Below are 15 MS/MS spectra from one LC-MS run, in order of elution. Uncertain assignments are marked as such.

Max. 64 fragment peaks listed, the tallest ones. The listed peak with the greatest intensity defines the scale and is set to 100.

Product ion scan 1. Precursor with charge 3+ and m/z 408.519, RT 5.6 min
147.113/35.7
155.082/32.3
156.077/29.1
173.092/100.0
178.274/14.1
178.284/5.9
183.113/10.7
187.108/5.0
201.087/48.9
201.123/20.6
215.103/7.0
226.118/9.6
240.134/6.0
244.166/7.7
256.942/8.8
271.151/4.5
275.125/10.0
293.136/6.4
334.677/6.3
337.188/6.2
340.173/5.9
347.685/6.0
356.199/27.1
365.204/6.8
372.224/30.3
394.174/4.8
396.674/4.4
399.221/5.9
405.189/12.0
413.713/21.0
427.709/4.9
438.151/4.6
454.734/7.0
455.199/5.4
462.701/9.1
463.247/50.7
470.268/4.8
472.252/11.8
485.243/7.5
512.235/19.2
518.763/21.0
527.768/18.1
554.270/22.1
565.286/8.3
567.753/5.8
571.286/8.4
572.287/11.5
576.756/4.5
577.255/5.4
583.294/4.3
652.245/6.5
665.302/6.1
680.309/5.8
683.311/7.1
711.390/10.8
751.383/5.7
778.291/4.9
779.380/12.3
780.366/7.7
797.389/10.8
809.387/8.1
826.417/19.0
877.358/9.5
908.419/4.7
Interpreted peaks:
y1 147.113
y3 372.224
y6^2 405.189
y7^2 462.701
y8^2 512.235
y9^2 576.756
b2 201.087
y6-H3PO4 711.390
y6-H3PO4^2 356.199
y6-NH3^2 396.674
y7-H3PO4 826.417
y7-H3PO4^2 413.713
y8-H3PO4^2 463.247
y9-H3PO4^2 527.768
y9-H2O^2 567.753
a2 173.092
internal-VD-CO 187.108
internal-VD 215.103
internal-PQ 226.118
internal-NR 271.151
internal-NRS[Phospho] 438.151
y9^2 isotope 577.255
Best candidate: AEVDNRS[Phospho]PQK, near certain
Modified residues: phosphorylation on S7; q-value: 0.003; Precursor neutral mass: 1222.535 Da; Order not shown by the fragments: N5-S7, P8-Q9

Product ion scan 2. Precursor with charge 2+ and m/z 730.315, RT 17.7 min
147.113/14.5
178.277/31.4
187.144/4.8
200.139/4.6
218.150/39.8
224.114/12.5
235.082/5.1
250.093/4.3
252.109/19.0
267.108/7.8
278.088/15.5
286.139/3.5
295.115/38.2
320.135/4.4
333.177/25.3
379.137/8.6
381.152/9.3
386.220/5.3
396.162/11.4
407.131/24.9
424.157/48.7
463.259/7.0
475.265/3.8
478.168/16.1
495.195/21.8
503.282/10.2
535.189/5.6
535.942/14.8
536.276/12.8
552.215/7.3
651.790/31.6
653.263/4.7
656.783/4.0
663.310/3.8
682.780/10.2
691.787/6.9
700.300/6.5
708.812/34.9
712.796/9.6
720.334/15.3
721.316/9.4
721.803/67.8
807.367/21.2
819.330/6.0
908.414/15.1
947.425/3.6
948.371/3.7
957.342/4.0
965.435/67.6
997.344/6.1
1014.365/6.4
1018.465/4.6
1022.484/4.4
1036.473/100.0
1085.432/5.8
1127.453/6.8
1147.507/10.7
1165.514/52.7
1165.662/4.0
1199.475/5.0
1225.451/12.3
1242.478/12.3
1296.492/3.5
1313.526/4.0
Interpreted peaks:
y1 147.113
y2 218.150
y3 333.177
y5 503.282
y6 663.310
y7 720.334
y8 807.367
y9 908.414
y10 965.435
y11 1036.473
y12 1165.514
y13^2 651.790
b2 295.115
b3 424.157
b4 495.195
b5 552.215
b6 653.263
b9 957.342
b10 1014.365
b11 1127.453
b12 1242.478
b13 1313.526
y2-H2O 200.139
y10-H2O 947.425
y11-H2O 1018.465
y12-H2O 1147.507
b2-NH3 278.088
b3-NH3 407.131
b4-NH3 478.168
b5-NH3 535.189
b10-NH3 997.344
b12-NH3 1225.451
b13-NH3 1296.492
a3 396.162
prec-H2O^2 721.316
prec-NH3^2 721.803
internal-HE 267.108
internal-GID 286.139
Best candidate: [Carbamyl]-NHEAGTSGC[Carbamidomethyl]GIDAK, likely
Precursor neutral mass: 1458.615 Da

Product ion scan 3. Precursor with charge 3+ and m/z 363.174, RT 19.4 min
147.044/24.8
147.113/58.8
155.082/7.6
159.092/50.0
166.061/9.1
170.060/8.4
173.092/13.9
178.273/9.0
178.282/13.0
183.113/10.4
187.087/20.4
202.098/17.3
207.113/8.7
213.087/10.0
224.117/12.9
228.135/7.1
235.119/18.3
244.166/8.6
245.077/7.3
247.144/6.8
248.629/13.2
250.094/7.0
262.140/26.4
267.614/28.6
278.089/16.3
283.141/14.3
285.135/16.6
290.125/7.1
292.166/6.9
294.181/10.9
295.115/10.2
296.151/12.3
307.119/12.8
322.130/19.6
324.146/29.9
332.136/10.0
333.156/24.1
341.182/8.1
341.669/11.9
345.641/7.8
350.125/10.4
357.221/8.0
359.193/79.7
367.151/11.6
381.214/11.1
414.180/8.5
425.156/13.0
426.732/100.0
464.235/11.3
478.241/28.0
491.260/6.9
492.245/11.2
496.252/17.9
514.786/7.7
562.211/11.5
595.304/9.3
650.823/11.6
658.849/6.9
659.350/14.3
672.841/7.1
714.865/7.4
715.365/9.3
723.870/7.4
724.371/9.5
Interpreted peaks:
y1 147.113
y2 294.181
y3 381.214
b2 295.115
b4^2 290.125
y4-H2O 491.260
y4-NH3 492.245
b2-NH3 278.089
b3-NH3 425.156
b4-NH3 562.211
b5-NH3^2 345.641
Best candidate: [Carbamyl]-NHFHQSFK, toss-up
Precursor neutral mass: 1086.500 Da

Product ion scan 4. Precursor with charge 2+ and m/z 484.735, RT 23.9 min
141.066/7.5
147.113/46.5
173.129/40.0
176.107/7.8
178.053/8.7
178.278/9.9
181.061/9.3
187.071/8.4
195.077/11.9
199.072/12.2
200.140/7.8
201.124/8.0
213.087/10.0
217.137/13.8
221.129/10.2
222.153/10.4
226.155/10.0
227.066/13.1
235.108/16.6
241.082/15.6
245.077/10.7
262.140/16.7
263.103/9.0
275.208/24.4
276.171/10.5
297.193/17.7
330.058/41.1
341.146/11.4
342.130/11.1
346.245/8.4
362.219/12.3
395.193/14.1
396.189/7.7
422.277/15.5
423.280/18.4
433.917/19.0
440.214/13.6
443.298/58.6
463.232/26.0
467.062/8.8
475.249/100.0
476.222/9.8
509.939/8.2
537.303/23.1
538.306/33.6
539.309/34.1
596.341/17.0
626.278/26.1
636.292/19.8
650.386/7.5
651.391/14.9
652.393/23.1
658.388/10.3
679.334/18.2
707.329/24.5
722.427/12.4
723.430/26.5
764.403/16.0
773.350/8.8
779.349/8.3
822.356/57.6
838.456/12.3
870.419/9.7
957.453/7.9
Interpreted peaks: none made
Best candidate: no confident match
Precursor neutral mass: 967.455 Da

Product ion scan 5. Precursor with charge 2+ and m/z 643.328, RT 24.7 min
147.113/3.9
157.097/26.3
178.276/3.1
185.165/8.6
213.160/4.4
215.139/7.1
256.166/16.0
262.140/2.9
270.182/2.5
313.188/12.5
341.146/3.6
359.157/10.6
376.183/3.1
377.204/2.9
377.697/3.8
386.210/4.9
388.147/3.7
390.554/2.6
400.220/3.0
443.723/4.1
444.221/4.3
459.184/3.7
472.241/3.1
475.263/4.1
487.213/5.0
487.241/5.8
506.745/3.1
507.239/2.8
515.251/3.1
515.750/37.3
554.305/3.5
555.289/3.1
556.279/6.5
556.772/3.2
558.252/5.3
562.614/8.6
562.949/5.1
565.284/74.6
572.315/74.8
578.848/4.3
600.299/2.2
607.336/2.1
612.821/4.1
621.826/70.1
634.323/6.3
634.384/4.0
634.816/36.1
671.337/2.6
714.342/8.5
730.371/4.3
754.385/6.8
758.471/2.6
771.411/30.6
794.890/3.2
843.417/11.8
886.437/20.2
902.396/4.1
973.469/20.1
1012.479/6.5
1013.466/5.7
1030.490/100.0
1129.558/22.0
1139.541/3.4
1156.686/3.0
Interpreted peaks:
y1 147.113
y2 262.140
y4 475.263
y5 572.315
y7 771.411
y7^2 386.210
y8 886.437
y8^2 443.723
y9 973.469
y9^2 487.241
y10 1030.490
y10^2 515.750
y11 1129.558
y11^2 565.284
b1 157.097
b2 256.166
b3 313.188
b4 400.220
b5 515.251
b7 714.342
b11 1139.541
y5-H2O 554.305
y5-NH3 555.289
y7-NH3 754.385
y7-H2O^2 377.204
y7-NH3^2 377.697
y10-H2O 1012.479
y10-NH3 1013.466
y10-H2O^2 506.745
y10-NH3^2 507.239
y11-H2O^2 556.279
y11-NH3^2 556.772
prec-H2O^2 634.323
prec-NH3^2 634.816
internal-VGSD 359.157
internal-GSDQ 388.147
y8^2 isotope 444.221
Best candidate: [Carbamyl]-LVGSDQAPGRDK, likely
Precursor neutral mass: 1284.641 Da

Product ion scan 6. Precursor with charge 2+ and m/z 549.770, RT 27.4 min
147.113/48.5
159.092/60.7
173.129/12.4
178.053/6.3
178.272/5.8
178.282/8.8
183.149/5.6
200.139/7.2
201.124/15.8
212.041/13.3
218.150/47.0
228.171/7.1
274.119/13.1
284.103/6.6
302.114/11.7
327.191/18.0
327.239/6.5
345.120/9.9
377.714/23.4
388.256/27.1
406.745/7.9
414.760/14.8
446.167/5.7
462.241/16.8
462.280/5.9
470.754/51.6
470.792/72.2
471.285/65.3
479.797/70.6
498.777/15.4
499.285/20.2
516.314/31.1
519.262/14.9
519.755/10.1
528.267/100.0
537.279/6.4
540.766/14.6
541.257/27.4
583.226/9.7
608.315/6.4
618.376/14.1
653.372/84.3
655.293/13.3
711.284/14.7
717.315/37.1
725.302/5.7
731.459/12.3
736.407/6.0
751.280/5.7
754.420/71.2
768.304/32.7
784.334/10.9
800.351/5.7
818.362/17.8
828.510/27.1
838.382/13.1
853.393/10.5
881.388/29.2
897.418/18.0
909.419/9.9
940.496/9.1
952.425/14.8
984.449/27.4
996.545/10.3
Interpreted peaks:
y1 147.113
y2 218.150
y4 388.256
y5 516.314
y6 653.372
y6^2 327.191
y7 754.420
y7^2 377.714
y8 940.496
y8^2 470.754
b2 345.120
b3 446.167
b4 583.226
b5 711.284
b6 768.304
b7 881.388
b8 952.425
y2-H2O 200.139
y2-NH3 201.124
y5-NH3 499.285
y7-H2O 736.407
y8-NH3^2 462.241
b6-NH3 751.280
a7 853.393
prec-H2O^2 540.766
prec-NH3^2 541.257
imm(W) 159.092
Best candidate: [Carbamyl]-DWTHQGIAK, likely
Precursor neutral mass: 1097.525 Da

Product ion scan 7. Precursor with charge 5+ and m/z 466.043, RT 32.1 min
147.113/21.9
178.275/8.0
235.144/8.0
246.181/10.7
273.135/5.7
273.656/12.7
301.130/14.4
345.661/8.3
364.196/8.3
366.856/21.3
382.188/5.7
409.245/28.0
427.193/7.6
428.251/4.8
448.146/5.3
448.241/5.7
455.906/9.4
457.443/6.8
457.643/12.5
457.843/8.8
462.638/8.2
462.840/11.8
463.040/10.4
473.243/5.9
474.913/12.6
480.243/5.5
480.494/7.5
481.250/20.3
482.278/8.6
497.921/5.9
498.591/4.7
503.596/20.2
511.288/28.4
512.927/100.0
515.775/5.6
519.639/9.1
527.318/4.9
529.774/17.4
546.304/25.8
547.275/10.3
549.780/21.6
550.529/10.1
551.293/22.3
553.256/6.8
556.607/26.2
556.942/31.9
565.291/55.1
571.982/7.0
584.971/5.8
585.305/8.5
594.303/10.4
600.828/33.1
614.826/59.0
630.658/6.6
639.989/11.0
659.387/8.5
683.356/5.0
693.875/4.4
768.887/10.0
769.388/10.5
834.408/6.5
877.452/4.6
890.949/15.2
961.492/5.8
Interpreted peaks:
y1 147.113
y2 246.181
y3 409.245
y4 546.304
y4^2 273.656
y5 659.387
y8 961.492
y8^2 481.250
y9^2 549.780
y9^3 366.856
b5^2 364.196
b7^2 448.241
b8^2 529.774
b9^2 565.291
b10^2 614.826
b11^2 683.356
b11^3 455.906
b12^3 474.913
b13^2 768.887
b13^3 512.927
b14^2 834.408
b14^3 556.607
b15^2 890.949
b15^3 594.303
b16^3 639.989
prec-NH3^5 462.638
internal-HY-CO 273.135
internal-HY 301.130
internal-MLH 382.188
prec-NH3^5 isotope 462.840
prec-NH3^5 2nd isotope 463.040
b14^3 isotope 556.942
b13^2 isotope 769.388
Best candidate: [Carbamyl]-LERERPAYAVHGNMLHYVK, likely
Precursor neutral mass: 2325.179 Da

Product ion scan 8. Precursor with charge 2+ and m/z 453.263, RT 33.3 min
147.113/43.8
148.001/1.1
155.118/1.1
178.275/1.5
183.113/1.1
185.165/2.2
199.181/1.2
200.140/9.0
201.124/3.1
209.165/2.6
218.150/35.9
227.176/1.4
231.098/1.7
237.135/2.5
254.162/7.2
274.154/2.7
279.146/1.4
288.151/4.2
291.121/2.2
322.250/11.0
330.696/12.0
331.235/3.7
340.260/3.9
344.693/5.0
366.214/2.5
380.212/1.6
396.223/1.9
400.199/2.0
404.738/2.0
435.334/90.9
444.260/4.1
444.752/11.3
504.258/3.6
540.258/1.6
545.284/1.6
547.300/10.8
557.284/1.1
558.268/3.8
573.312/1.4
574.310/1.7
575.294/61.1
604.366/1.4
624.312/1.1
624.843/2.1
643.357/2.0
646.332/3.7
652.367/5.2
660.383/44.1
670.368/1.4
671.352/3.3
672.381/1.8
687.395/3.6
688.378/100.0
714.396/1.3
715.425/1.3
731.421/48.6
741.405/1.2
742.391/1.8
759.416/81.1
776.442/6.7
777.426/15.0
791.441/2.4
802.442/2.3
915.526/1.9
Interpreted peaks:
y1 147.113
y2 218.150
y3 331.235
y6 652.367
y7^2 404.738
b2 254.162
b4 504.258
b5 575.294
b5^2 288.151
b6 688.378
b6^2 344.693
b7 759.416
b7^2 380.212
y2-H2O 200.140
y2-NH3 201.124
y7-NH3 791.441
y7-NH3^2 396.223
b2-NH3 237.135
b3-NH3 400.199
b5-H2O 557.284
b5-NH3 558.268
b5-H2O^2 279.146
b6-H2O 670.368
b6-NH3 671.352
b7-H2O 741.405
b7-NH3 742.391
a5 547.300
a6 660.383
a7 731.421
prec-H2O^2 444.260
prec-NH3^2 444.752
Best candidate: PRYSALAK, near certain
Modified residues: none; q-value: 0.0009; Precursor neutral mass: 904.511 Da; Peptide ends: one end was not made by the enzyme; Order not shown by the fragments: Y3-S4

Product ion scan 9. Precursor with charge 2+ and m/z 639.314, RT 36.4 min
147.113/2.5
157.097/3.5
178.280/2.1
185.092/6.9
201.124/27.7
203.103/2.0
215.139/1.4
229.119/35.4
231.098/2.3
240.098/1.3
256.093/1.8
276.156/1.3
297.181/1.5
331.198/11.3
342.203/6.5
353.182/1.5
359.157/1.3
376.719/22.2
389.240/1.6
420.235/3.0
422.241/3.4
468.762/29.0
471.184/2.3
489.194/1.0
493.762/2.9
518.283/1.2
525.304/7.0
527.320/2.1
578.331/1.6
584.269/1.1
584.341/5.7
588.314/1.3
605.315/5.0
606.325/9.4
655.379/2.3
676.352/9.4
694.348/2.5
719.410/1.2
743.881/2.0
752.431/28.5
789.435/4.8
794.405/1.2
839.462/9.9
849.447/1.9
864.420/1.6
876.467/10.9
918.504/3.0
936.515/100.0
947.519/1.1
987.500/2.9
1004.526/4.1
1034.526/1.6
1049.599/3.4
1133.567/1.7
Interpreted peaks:
y1 147.113
y2 276.156
y3 389.240
y4 518.283
y5 605.315
y6 676.352
y7 789.435
y8 876.467
y9 1004.526
y10 1133.567
b4 489.194
y9-NH3 987.500
y9-H2O^2 493.762
b2-H2O 256.093
b4-H2O 471.184
b5-H2O 584.269
Best candidate: [Carbamyl]-TEQSLASELEK, toss-up
Precursor neutral mass: 1276.613 Da

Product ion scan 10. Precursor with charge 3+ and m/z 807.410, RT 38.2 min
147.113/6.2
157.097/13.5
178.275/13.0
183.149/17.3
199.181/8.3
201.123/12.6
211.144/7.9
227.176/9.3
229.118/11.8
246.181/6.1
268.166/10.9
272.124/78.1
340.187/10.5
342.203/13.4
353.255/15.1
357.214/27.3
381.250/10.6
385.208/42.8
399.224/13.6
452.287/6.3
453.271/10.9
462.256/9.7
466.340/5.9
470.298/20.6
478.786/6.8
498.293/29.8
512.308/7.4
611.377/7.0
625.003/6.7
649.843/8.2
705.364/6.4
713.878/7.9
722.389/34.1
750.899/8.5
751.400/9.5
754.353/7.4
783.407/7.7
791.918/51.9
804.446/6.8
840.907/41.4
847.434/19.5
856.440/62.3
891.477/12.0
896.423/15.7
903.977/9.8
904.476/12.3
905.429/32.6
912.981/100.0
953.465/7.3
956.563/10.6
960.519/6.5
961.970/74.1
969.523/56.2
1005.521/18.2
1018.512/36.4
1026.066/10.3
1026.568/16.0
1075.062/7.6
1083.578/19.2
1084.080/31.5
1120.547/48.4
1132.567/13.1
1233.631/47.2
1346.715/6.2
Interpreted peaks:
y1 147.113
y2 246.181
y8 956.563
y8^2 478.786
y15^2 840.907
y16^2 905.429
y17^2 961.970
y18^2 1018.512
y19^2 1075.062
y20^2 1132.567
b2 157.097
b3 272.124
b4 385.208
b5 498.293
b6 611.377
y12-H3PO4^2 649.843
y13-H3PO4^2 713.878
y13-NH3^2 754.353
y15-H3PO4^2 791.918
y16-H3PO4^2 856.440
y16-H2O^2 896.423
y17-H3PO4^2 912.981
y17-NH3^2 953.465
y18-H3PO4^2 969.523
y19-H3PO4^2 1026.066
y20-H3PO4^2 1083.578
a4 357.214
a5 470.298
internal-LL-CO 199.181
internal-DL-CO 201.123
internal-LL 227.176
internal-DL 229.118
internal-DLL 342.203
internal-LEGV 399.224
y19-H3PO4^2 isotope 1026.568
y20-H3PO4^2 isotope 1084.080
Best candidate: GVDLLLEGVQGESS[Phospho]PTRREAVK, likely; else GVDLLLEGVQGES[Phospho]SPTRREAVK, long shot
Positional isomers that this scan does not fully resolve.
Precursor neutral mass: 2419.208 Da

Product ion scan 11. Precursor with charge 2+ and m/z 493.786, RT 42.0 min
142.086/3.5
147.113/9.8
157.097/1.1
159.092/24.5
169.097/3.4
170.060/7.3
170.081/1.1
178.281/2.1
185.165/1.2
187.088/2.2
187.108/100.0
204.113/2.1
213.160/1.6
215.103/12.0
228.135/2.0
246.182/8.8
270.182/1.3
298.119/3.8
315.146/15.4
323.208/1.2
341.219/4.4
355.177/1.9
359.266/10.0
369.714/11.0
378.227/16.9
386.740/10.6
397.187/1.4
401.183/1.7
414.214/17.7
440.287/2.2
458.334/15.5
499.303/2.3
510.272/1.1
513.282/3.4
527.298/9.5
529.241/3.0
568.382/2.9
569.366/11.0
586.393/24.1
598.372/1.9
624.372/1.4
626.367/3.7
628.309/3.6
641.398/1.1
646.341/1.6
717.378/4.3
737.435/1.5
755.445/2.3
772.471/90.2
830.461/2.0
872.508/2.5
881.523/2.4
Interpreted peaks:
y1 147.113
y2 246.182
y3 359.266
y4 458.334
y5 586.393
y6 772.471
y6^2 386.740
b2 215.103
b3 401.183
b4 529.241
b5 628.309
y5-NH3 569.366
y6-NH3 755.445
y6-NH3^2 378.227
a2 187.108
internal-VI-CO 185.165
internal-VI 213.160
internal-QV 228.135
internal-WQ 315.146
internal-QVI 341.219
internal-VWQ 414.214
internal-QVIV 440.287
internal-VWQV 513.282
internal-WQVI 527.298
imm(W) 159.092
Best candidate: DVWQVIVK, near certain
Modified residues: none; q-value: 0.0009; Precursor neutral mass: 985.557 Da; Order not shown by the fragments: D1-V2

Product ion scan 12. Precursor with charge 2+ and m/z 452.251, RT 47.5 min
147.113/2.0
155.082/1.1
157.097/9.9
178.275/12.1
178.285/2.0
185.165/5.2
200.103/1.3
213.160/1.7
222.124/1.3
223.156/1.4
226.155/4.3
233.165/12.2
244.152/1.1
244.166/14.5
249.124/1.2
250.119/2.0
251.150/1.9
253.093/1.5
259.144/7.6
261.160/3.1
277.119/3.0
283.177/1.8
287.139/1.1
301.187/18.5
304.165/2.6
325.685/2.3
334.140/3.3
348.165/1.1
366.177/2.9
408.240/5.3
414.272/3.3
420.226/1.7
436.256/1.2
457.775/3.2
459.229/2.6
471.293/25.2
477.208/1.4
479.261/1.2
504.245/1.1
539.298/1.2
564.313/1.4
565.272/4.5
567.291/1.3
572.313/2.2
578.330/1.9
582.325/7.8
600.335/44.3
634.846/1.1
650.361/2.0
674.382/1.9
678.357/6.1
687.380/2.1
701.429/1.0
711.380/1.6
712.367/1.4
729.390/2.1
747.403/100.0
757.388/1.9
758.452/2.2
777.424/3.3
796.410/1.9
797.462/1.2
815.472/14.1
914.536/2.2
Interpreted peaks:
y1 147.113
y2 244.166
y3 301.187
y4 414.272
y5 471.293
y6 600.335
y7 747.403
b1 157.097
b2 304.165
b7 757.388
y2-H2O 226.155
y3-H2O 283.177
y6-H2O 582.325
y7-H2O 729.390
internal-GP 155.082
internal-FE-CO 249.124
internal-FE 277.119
internal-FEG 334.140
Best candidate: [Carbamyl]-IFEGLGPK, very likely
Modified residues: carbamylation on the N-terminus; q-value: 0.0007; Precursor neutral mass: 902.487 Da; Order not shown by the fragments: none

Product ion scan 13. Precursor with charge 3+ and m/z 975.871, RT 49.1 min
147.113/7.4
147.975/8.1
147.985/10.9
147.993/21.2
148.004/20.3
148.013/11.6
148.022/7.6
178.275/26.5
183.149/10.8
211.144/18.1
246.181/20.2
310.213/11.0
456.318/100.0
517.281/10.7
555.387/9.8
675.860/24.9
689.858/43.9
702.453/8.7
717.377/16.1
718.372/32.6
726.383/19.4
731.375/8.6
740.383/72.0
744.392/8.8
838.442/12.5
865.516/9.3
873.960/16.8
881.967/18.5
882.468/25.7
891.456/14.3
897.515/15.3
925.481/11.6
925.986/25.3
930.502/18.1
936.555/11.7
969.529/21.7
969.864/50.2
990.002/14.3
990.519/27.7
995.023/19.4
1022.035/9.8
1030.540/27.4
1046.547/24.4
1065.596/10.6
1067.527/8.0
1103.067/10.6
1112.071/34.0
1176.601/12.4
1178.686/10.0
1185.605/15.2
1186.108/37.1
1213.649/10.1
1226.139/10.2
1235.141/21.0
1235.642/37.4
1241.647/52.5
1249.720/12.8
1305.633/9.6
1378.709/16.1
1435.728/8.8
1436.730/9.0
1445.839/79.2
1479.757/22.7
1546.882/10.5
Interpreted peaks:
y1 147.113
y2 246.181
y4 456.318
y5 555.387
y6 702.453
y7 865.516
y8 936.555
y9 1065.596
y10 1178.686
y11 1249.720
y13 1445.839
y14 1546.882
b8 897.515
b11 1241.647
b12 1378.709
b12^2 689.858
b13 1479.757
b13^2 740.383
b15^2 838.442
b16^2 873.960
b17^2 930.502
b18^2 995.023
b19^2 1030.540
b20^2 1112.071
b21^2 1185.605
b22^2 1235.141
b13-H2O^2 731.375
b19-NH3^2 1022.035
b20-H2O^2 1103.067
b21-H2O^2 1176.601
b22-H2O^2 1226.139
a11 1213.649
prec-H2O^3 969.529
prec-NH3^3 969.864
internal-PL-CO 183.149
internal-PL 211.144
internal-VPL 310.213
b21^2 isotope 1186.108
b22^2 isotope 1235.642
Best candidate: AVESLRQISQEHTPVALEAYFVPLVK isolated at M+1, near certain
Modified residues: none; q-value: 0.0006; Precursor neutral mass: 2924.591 Da (M+1 peak); Order not shown by the fragments: A1-I8, S9-E11, P14-V15, P23-L24

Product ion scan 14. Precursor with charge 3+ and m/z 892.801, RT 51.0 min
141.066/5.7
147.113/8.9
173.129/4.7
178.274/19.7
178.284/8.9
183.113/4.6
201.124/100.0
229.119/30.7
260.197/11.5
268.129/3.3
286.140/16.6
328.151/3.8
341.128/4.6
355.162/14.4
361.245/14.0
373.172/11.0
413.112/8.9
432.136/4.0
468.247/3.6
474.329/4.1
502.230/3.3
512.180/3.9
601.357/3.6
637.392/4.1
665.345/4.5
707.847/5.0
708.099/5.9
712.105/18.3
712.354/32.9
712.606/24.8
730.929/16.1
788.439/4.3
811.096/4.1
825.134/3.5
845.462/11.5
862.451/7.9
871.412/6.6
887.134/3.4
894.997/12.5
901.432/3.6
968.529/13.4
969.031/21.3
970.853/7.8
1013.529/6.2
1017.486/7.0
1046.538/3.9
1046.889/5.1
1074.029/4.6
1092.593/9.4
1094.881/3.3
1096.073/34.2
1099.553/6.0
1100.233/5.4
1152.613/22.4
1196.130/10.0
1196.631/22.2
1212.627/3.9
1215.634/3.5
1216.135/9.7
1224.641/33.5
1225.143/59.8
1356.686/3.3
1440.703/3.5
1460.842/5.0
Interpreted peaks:
y1 147.113
y2 260.197
y3 361.245
y4 474.329
y5 637.392
y9 1092.593
y12 1460.842
y12^2 730.929
y13^2 788.439
y14^2 845.462
y15^2 894.997
y16^2 968.529
y19^2 1096.073
y20^2 1152.613
y21^2 1196.130
y22^2 1224.641
b2 229.119
b3 286.140
b4 373.172
y22-H2O^2 1215.634
y22-NH3^2 1216.135
b3-H2O 268.129
b4-H2O 355.162
b5-H2O 468.247
a2 201.124
y16^2 isotope 969.031
y21^2 isotope 1196.631
y22^2 isotope 1225.143
Best candidate: DLGSLN[Ammonia-loss]GTFVNDVRIPEQTYITLK, likely
Precursor neutral mass: 2675.381 Da

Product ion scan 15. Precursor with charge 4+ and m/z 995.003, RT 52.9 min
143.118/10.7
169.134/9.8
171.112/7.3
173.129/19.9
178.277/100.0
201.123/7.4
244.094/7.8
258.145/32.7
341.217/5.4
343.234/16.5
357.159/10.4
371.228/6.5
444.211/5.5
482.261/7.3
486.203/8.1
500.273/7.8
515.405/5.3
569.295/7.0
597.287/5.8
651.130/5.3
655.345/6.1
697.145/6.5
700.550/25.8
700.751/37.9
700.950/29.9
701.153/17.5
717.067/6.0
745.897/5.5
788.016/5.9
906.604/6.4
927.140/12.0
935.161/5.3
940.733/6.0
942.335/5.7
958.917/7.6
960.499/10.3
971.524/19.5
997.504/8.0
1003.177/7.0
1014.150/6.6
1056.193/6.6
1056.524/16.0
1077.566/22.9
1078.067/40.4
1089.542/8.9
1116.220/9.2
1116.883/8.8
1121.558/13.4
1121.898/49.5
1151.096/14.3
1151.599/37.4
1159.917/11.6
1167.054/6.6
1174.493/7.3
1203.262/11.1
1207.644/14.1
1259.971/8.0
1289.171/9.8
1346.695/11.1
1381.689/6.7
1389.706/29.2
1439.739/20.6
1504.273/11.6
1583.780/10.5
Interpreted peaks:
y16^2 971.524
y18^2 1077.566
y19^2 1151.096
y20^2 1207.644
y21^2 1289.171
y23^2 1389.706
y26^2 1583.780
y26^3 1056.193
y28^3 1121.558
b2 201.123
b3 258.145
b4 371.228
b5 500.273
y11-NH3^2 655.345
b5-H2O 482.261
b6-NH3 597.287
a2 173.129
a4 343.234
internal-PVC[Carbamidomethyl] 357.159
internal-PVC[Carbamidomethyl]E 486.203
y26^3 isotope 1056.524
y18^2 isotope 1078.067
y28^3 isotope 1121.898
y19^2 isotope 1151.599
Best candidate: SLGIENPVC[Carbamidomethyl]EVSNYLFPDC[Carbamidomethyl]RVISGHQEALRFLQK isolated at M+1, very likely
Modified residues: carbamidomethylation on C9 and carbamidomethylation on C19; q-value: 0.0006; Precursor neutral mass: 3975.983 Da (M+1 peak); Order not shown by the fragments: S1-L2, P7-V8, C9-V11, S12-N13, P17-D18, C19-K34

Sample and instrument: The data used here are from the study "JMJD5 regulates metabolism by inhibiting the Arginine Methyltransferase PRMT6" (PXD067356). Organisms in this study: Homo sapiens and Mus musculus. Experimental condition: genotype: JMJD5 wild type. Peptides were generated by digestion with trypsin. Acquired on Orbitrap Fusion Lumos with HCD.